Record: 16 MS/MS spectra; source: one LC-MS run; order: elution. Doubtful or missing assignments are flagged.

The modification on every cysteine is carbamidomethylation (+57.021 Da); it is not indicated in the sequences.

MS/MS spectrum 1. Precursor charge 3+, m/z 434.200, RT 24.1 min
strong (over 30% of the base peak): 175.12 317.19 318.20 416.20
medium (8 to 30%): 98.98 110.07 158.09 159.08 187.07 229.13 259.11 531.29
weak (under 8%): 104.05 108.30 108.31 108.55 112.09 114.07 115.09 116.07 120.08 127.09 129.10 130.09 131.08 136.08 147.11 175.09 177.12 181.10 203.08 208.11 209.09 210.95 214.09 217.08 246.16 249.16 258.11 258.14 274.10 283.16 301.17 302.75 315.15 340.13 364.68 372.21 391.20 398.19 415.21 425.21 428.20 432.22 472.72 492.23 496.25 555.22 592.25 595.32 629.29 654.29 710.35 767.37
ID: QPMSEVHSEEK, probable
Ions assigned: 147.11 is y1; 492.23 is y4; 629.29 is y5; 315.15 is y5++; 364.68 is y6++; 472.72 is y8++; 129.10 is y1-H2O; 130.09 is y1-NH3; 258.14 is y2-H2O; 710.35 is y6-H2O; 208.11 is b2-H2O; 209.09 is b2-NH3; 340.13 is b3-NH3; 555.22 is b5-H2O; 654.29 is b6-H2O; 428.20 is precursor-H2O+++; 104.05 is M immonium; 110.07 is H immonium
Further peaks fit a co-eluting peptide: TGDVAYSR (2+, m/z 434.71): 159.08 is b2; 175.12 is y1; 274.10 is b3; 425.21 is y3; 496.25 is y4; 595.32 is y5; 767.37 is y7

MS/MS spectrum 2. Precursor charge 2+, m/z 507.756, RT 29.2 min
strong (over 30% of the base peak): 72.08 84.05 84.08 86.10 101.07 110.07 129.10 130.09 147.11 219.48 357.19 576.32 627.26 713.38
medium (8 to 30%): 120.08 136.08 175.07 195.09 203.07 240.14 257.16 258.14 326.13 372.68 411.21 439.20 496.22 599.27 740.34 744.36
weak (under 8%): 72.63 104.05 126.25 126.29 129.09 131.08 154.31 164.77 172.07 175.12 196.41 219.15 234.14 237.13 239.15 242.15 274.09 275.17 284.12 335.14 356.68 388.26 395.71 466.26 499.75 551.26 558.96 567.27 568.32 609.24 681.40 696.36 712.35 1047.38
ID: DSVHGMIQK, secure
Ions assigned: 147.11 is y1; 275.17 is y2; 388.26 is y3; 576.32 is y5; 713.38 is y6; 357.19 is y6++; 203.07 is b2; 496.22 is b5; 627.26 is b6; 740.34 is b7; 129.10 is y1-H2O; 130.09 is y1-NH3; 257.16 is y2-H2O; 258.14 is y2-NH3; 284.12 is b3-H2O; 609.24 is b6-H2O; 175.07 is a2; 712.35 is a7; 195.09 is internal HG; 237.13 is internal VH; 242.15 is internal IQ; 326.13 is internal HGM; 72.08 is V immonium; 84.05 is Q-NH3 immonium; 84.08 is K-NH3 immonium; 86.10 is L/I immonium; 101.07 is Q immonium; 104.05 is M immonium; 110.07 is H immonium

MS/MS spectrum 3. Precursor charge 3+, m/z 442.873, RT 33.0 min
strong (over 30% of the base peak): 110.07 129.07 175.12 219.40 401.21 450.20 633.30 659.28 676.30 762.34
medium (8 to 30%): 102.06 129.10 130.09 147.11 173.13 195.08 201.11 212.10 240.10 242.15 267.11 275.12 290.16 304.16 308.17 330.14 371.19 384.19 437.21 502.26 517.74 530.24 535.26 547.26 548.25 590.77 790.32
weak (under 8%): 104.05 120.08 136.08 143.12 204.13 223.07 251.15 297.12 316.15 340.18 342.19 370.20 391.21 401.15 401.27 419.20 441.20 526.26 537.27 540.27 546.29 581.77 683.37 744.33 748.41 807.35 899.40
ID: EQGLHEMTPER, probable
Ions assigned: 175.12 is y1; 304.16 is y2; 401.21 is y3; 201.11 is y3++; 502.26 is y4; 633.30 is y5; 762.34 is y6; 899.40 is y7; 450.20 is y7++; 535.26 is y9++; 384.19 is y3-NH3; 744.33 is y6-H2O; 441.20 is y7-H2O++; 526.26 is y9-H2O++; 590.77 is y10-NH3++; 240.10 is b2-H2O; 297.12 is b3-H2O; 547.26 is b5-H2O; 548.25 is b5-NH3; 676.30 is b6-H2O; 807.35 is b7-H2O; 102.06 is a1; 251.15 is internal LH; 267.11 is internal HE; 308.17 is internal GLH; 437.21 is internal GLHE; 104.05 is M immonium; 110.07 is H immonium

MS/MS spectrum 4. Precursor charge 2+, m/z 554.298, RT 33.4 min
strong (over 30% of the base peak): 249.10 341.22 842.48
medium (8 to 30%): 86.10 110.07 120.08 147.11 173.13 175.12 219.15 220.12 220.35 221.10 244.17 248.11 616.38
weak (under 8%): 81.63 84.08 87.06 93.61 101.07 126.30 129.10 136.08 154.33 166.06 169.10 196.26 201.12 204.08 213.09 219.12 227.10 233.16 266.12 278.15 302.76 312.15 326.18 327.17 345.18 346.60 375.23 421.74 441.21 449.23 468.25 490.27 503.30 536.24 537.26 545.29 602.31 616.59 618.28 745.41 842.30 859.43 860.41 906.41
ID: QHPELQSLR, secure
Ions assigned: 175.12 is y1; 375.23 is y3; 503.30 is y4; 616.38 is y5; 745.41 is y6; 842.48 is y7; 421.74 is y7++; 490.27 is y8++; 266.12 is b2; 248.11 is b2-H2O; 249.10 is b2-NH3; 101.07 is a1; 545.29 is precursor-H2O++; 173.13 is internal SL-CO; 201.12 is internal SL; 227.10 is internal PE; 86.10 is L/I immonium; 110.07 is H immonium

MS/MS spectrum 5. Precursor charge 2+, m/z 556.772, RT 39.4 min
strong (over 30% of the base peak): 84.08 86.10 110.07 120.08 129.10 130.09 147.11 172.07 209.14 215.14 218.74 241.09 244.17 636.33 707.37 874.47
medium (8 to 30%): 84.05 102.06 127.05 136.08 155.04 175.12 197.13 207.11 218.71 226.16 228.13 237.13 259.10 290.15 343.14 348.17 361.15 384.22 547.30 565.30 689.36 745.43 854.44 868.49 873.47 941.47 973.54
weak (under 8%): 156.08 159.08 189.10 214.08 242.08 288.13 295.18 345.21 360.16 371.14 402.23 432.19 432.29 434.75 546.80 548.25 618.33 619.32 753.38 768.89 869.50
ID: GNSFAAYGTPK, secure
Ions assigned: 147.11 is y1; 244.17 is y2; 345.21 is y3; 402.23 is y4; 565.30 is y5; 636.33 is y6; 707.37 is y7; 854.44 is y8; 941.47 is y9; 172.07 is b2; 259.10 is b3; 548.25 is b6; 129.10 is y1-H2O; 130.09 is y1-NH3; 226.16 is y2-H2O; 384.22 is y4-H2O; 618.33 is y6-H2O; 689.36 is y7-H2O; 155.04 is b2-NH3; 241.09 is b3-H2O; 242.08 is b3-NH3; 159.08 is internal GT; 84.08 is K-NH3 immonium; 120.08 is F immonium; 136.08 is Y immonium

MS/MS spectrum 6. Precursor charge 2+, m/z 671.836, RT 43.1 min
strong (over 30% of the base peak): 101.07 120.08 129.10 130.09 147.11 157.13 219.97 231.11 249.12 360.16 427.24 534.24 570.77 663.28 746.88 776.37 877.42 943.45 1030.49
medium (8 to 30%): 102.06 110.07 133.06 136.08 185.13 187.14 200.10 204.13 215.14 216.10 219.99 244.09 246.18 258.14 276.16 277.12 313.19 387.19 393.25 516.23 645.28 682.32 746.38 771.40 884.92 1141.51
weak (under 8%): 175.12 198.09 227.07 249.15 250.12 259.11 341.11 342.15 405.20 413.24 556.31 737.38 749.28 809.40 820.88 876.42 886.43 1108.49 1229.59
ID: IAQSGDTNYFVK, secure
Ions assigned: 147.11 is y1; 246.18 is y2; 393.25 is y3; 556.31 is y4; 771.40 is y6; 886.43 is y7; 943.45 is y8; 1030.49 is y9; 1229.59 is y11; 185.13 is b2; 313.19 is b3; 129.10 is y1-H2O; 130.09 is y1-NH3; 570.77 is y10-H2O++; 157.13 is a2; 101.07 is Q immonium; 120.08 is F immonium; 136.08 is Y immonium

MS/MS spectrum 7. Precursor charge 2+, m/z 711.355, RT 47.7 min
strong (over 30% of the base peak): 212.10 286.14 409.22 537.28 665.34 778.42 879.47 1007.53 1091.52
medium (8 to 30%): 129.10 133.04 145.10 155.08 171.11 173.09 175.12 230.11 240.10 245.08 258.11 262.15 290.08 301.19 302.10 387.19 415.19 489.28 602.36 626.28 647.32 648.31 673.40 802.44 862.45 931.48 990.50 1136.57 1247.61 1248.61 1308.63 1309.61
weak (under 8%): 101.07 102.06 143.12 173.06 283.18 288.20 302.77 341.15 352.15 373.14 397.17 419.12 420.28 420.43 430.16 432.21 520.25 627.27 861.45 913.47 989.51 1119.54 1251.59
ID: LGDEQTLQQFSR, secure
Ions assigned: 175.12 is y1; 262.15 is y2; 409.22 is y3; 537.28 is y4; 665.34 is y5; 778.42 is y6; 879.47 is y7; 1007.53 is y8; 1136.57 is y9; 1251.59 is y10; 171.11 is b2; 286.14 is b3; 415.19 is b4; 520.25 is y4-NH3; 647.32 is y5-H2O; 648.31 is y5-NH3; 862.45 is y7-NH3; 989.51 is y8-H2O; 990.50 is y8-NH3; 1119.54 is y9-NH3; 397.17 is b4-H2O; 626.28 is b6-H2O; 143.12 is a2; 387.19 is a4; 173.06 is internal GD; 212.10 is internal QT-H2O; 230.11 is internal QT; 240.10 is internal EQ-H2O; 245.08 is internal DE; 258.11 is internal EQ; 302.10 is internal GDE; 373.14 is internal DEQ; 430.16 is internal GDEQ; 101.07 is Q immonium; 102.06 is E immonium

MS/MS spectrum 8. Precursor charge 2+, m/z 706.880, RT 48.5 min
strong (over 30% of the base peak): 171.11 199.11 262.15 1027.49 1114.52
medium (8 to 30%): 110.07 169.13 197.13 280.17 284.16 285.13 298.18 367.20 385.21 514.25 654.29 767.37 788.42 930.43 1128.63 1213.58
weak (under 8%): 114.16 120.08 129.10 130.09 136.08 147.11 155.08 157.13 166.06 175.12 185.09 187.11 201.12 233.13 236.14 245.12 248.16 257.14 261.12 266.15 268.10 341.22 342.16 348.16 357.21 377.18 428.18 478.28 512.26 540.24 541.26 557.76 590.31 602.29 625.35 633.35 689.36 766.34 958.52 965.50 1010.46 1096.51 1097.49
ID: FHGLGIPNSELTK, probable
Ions assigned: 147.11 is y1; 248.16 is y2; 788.42 is y7; 958.52 is y9; 1128.63 is y11; 633.35 is y12++; 285.13 is b2; 342.16 is b3; 512.26 is b5; 625.35 is b6; 129.10 is y1-H2O; 130.09 is y1-NH3; 257.14 is a2; 110.07 is H immonium; 120.08 is F immonium
Further peaks fit a co-eluting peptide: TPVSPYLNYDSR (2+, m/z 706.35): 175.12 is y1; 199.11 is b2; 262.15 is y2; 298.18 is b3; 377.18 is y3; 385.21 is b4; 540.24 is y4; 654.29 is y5; 767.37 is y6; 930.43 is y7; 1027.49 is y8; 1114.52 is y9; 1213.58 is y10

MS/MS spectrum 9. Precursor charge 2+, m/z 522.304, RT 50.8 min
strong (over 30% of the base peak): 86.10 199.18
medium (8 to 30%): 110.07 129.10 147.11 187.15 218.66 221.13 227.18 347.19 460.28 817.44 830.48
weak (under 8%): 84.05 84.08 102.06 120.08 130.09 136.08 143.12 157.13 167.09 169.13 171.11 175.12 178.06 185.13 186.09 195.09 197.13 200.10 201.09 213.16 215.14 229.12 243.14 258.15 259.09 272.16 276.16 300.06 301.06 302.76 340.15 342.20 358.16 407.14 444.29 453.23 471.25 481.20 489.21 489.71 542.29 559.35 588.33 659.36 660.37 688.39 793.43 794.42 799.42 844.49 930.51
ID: LLEEVLAEK, secure
Ions assigned: 147.11 is y1; 276.16 is y2; 347.19 is y3; 460.28 is y4; 559.35 is y5; 688.39 is y6; 817.44 is y7; 930.51 is y8; 227.18 is b2; 129.10 is y1-H2O; 130.09 is y1-NH3; 258.15 is y2-H2O; 799.42 is y7-H2O; 199.18 is a2; 157.13 is internal LA-CO; 185.13 is internal LA; 201.09 is internal AE; 213.16 is internal VL; 215.14 is internal LE-CO; 229.12 is internal EV; 243.14 is internal LE; 259.09 is internal EE; 340.15 is internal EEV-H2O; 342.20 is internal EVL; 358.16 is internal EEV; 471.25 is internal LEEV; 84.05 is E-H2O immonium; 84.08 is K-NH3 immonium; 86.10 is L/I immonium; 102.06 is E immonium

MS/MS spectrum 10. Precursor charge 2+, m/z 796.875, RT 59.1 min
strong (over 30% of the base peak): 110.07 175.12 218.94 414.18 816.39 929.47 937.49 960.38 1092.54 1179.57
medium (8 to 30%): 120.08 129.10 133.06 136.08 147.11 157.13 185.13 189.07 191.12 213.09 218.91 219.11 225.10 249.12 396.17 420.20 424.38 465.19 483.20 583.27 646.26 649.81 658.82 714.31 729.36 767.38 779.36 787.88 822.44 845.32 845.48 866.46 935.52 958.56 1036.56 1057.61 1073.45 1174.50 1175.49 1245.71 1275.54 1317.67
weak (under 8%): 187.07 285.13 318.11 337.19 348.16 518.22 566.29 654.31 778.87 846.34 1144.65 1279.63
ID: EFHSYISYYLDR, secure
Ions assigned: 175.12 is y1; 566.29 is y4; 729.36 is y5; 816.39 is y6; 929.47 is y7; 1092.54 is y8; 1179.57 is y9; 658.82 is y10++; 414.18 is b3; 649.81 is y10-H2O++; 396.17 is b3-H2O; 483.20 is b4-H2O; 646.26 is b5-H2O; 249.12 is a2; 225.10 is internal HS; 285.13 is internal FH; 110.07 is H immonium; 120.08 is F immonium; 136.08 is Y immonium
Further peaks fit a co-eluting peptide: MGETTIDMMYGGMR (2+, m/z 796.83): 189.07 is b2; 318.11 is b3; 420.20 is y4; 583.27 is y5; 714.31 is y6; 960.38 is y8; 1073.45 is y9; 1174.50 is y10

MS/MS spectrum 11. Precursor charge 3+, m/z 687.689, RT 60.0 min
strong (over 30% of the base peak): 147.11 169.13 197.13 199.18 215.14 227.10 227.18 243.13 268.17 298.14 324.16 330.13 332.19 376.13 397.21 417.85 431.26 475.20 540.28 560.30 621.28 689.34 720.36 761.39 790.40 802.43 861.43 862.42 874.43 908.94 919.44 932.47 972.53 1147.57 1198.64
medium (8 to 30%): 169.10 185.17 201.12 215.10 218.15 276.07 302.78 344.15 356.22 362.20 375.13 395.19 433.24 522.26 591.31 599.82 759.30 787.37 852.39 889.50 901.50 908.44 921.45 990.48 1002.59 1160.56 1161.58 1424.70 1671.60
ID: GSQPVAPPEPEAVIEEVNAK, secure
Ions assigned: 147.11 is y1; 218.15 is y2; 332.19 is y3; 431.26 is y4; 560.30 is y5; 689.34 is y6; 802.43 is y7; 901.50 is y8; 972.53 is y9; 1198.64 is y11; 599.82 is y11++; 761.39 is y14++; 540.28 is b6; 1160.56 is b12; 201.12 is y2-NH3; 591.31 is y11-NH3++; 522.26 is b6-H2O; 268.17 is internal PVA; 298.14 is internal PEA; 324.16 is internal PPE; 395.19 is internal APPE; 397.21 is internal PEAV
Further peaks fit a co-eluting peptide: VDDLAAELDASQK (2+, m/z 687.84): 215.10 is b2; 330.13 is b3; 362.20 is y3; 433.24 is y4; 790.40 is y7; 861.43 is y8; 932.47 is y9

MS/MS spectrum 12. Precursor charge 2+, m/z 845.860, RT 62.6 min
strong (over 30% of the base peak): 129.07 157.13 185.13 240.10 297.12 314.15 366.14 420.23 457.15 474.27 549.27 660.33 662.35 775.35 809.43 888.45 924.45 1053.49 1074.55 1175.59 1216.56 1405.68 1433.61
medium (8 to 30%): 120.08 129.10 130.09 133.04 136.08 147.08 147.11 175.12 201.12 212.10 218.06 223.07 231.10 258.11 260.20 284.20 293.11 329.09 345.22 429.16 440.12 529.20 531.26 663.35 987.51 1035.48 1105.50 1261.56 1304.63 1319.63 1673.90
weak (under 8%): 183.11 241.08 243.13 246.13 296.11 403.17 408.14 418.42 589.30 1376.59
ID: EQGCYEDFIECLK, secure
Ions assigned: 147.11 is y1; 260.20 is y2; 420.23 is y3; 549.27 is y4; 662.35 is y5; 809.43 is y6; 924.45 is y7; 1053.49 is y8; 1216.56 is y9; 1376.59 is y10; 1433.61 is y11; 258.11 is b2; 129.10 is y1-H2O; 130.09 is y1-NH3; 531.26 is y4-H2O; 1035.48 is y8-H2O; 240.10 is b2-H2O; 241.08 is b2-NH3; 297.12 is b3-H2O; 457.15 is b4-H2O; 218.06 is internal GC; 243.13 is internal IE; 293.11 is internal YE; 403.17 is internal IEC; 408.14 is internal YED; 120.08 is F immonium; 133.04 is C(cam) immonium; 136.08 is Y immonium

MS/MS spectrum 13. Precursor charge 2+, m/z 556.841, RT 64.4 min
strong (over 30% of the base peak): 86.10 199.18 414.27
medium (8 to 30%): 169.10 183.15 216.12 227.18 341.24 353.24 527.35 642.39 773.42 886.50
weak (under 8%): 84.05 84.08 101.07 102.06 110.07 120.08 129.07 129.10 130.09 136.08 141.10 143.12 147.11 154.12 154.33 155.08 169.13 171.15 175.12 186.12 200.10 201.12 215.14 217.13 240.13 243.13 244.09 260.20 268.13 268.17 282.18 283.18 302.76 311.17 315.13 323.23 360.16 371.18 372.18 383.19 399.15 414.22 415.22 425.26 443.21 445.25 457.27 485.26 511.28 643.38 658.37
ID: IIIMDLPGIK, secure
Ions assigned: 147.11 is y1; 260.20 is y2; 414.27 is y4; 527.35 is y5; 642.39 is y6; 773.42 is y7; 886.50 is y8; 227.18 is b2; 129.10 is y1-H2O; 130.09 is y1-NH3; 199.18 is a2; 155.08 is internal PG; 268.17 is internal LPG; 360.16 is internal IMD; 383.19 is internal DLPG; 84.08 is K-NH3 immonium; 86.10 is L/I immonium

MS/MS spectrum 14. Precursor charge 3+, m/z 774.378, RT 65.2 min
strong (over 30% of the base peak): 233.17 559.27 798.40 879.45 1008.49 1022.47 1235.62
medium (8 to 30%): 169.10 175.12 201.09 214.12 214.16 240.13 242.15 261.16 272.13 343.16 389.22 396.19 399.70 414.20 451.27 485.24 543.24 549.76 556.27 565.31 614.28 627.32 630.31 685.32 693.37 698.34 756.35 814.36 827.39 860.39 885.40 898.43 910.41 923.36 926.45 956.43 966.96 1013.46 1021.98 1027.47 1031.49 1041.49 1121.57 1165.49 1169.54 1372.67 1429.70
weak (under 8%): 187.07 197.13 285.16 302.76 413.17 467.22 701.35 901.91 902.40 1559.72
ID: FIQLTCEGHNLEWQNYLR, secure
Ions assigned: 175.12 is y1; 451.27 is y3; 565.31 is y4; 693.37 is y5; 879.45 is y6; 1008.49 is y7; 1121.57 is y8; 1235.62 is y9; 1372.67 is y10; 1429.70 is y11; 910.41 is y14++; 966.96 is y15++; 261.16 is b2; 389.22 is b3; 1021.98 is y16-H2O++; 1022.47 is y16-NH3++; 233.17 is a2; 187.07 is internal EG; 214.16 is internal IQ-CO; 242.15 is internal IQ

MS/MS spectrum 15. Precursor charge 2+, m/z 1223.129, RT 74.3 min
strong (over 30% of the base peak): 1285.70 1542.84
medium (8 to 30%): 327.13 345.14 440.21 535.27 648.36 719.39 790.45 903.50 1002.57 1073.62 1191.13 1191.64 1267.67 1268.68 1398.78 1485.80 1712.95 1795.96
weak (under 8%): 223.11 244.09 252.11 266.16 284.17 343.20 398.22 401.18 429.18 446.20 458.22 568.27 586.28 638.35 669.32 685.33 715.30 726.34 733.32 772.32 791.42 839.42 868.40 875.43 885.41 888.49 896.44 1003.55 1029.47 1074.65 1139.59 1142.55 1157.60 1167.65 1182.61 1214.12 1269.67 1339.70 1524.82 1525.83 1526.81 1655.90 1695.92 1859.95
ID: DGATLQM(+15.99)GIGSIPDAVLAALHNHK, secure
Ions assigned: 284.17 is y2; 398.22 is y3; 535.27 is y4; 648.36 is y5; 719.39 is y6; 1002.57 is y9; 1073.62 is y10; 1285.70 is y12; 1398.78 is y13; 1485.80 is y14; 1542.84 is y15; 1655.90 is y16; 1712.95 is y17; 244.09 is b3; 345.14 is b4; 458.22 is b5; 586.28 is b6; 733.32 is b7; 266.16 is y2-H2O; 1267.67 is y12-H2O; 1268.68 is y12-NH3; 1524.82 is y15-H2O; 1525.83 is y15-NH3; 1695.92 is y17-NH3; 327.13 is b4-H2O; 440.21 is b5-H2O; 568.27 is b6-H2O; 669.32 is b7-CH4SO; 715.30 is b7-H2O; 726.34 is b8-CH4SO; 772.32 is b8-H2O; 885.41 is b9-H2O; 896.44 is b10-CH4SO; 1029.47 is b11-H2O; 1142.55 is b12-H2O; 1191.13 is precursor-CH4SO++; 1214.12 is precursor-H2O++; 252.11 is internal HN; 343.20 is internal TLQ; 446.20 is internal LQM(+15.99)G; 1191.64 is precursor-CH4SO++ isotope

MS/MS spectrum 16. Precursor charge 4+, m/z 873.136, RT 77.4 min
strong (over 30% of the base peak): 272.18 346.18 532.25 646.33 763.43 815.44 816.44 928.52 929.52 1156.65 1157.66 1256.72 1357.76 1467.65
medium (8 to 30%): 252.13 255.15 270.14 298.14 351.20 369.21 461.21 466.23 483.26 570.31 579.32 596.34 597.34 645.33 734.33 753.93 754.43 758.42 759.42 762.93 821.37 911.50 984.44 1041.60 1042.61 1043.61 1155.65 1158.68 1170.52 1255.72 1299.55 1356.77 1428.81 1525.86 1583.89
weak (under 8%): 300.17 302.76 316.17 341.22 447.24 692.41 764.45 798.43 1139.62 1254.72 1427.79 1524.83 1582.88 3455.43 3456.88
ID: WIEFAPHVNM(+15.99)DYDGSMIPAEWYGWMHYK, uncertain; WIEFAPHVNMDYDGSM(+15.99)IPAEWYGWMHYK, uncertain
Ions assigned (top candidate): 447.24 is y3; 821.37 is y6; 984.44 is y7; 1170.52 is y8; 1299.55 is y9; 1467.65 is y11; 734.33 is y11++; 300.17 is b2; 272.18 is a2

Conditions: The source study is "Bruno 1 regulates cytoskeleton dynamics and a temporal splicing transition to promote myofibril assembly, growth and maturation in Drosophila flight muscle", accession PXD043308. Sample from Drosophila melanogaster. The study examines how the CELF family RNA-binding protein Bruno 1 (Bru1) controls myofibril assembly, growth and maturation and a developmental splicing transition in Drosophila indirect flight muscle. Whole-proteome label-free mass spectrometry compared control (w1118) and bru1 mutant (bru1M2) flight muscle at 72 h after puparium formation and in 1-day adults, with 4 biological replicates per genotype, alongside mRNA-Seq. Conditions of this sample: material: flight muscle. Digestion: trypsin. Instrument: Q Exactive HF (fragmentation by HCD).